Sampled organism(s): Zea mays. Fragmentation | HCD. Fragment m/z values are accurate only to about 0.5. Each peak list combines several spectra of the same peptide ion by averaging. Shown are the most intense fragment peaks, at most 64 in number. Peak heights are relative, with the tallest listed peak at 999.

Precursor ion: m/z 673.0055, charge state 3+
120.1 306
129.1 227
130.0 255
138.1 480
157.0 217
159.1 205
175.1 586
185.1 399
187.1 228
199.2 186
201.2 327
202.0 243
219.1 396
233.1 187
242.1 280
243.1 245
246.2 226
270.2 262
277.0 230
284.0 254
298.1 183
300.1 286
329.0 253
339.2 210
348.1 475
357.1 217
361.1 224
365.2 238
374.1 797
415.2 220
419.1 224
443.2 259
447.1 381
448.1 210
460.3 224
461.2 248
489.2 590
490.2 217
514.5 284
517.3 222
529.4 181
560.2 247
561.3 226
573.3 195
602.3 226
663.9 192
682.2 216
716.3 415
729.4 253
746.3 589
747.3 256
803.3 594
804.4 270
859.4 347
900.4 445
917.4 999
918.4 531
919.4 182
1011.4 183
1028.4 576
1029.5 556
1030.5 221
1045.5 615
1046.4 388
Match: AM(ox)EVLADILQNSNLDQAR (secure, 99%)
Molecular formula: C83H141N25O31S | Calculated mass: 2015.9946 Da | Explained intensity: 51% | Stretches of unproven order: A1-M2, A6-D7
Interpreted peaks: 917.4 is y8, 374.1 is y3, 1045.5 is y9, 803.3 is y7, 489.2 is y4, 746.3 is b7, 175.1 is y1, 918.4 is y8 isotope, 348.1 is b3, 900.4 is y16 2+ or y8-NH3, 716.3 is y6, 219.1 is b2, 1046.4 is y9 isotope, 447.1 is b4, 859.4 is b8, 804.4 is y7 isotope, 747.3 is b7 isotope, 729.4 is y13 2+, 560.2 is b5, 246.2 is y2, 602.3 is y5, 419.1 is a4, 157.0 is y1-H2O, 490.2 is y4 isotope, 357.1 is y3-NH3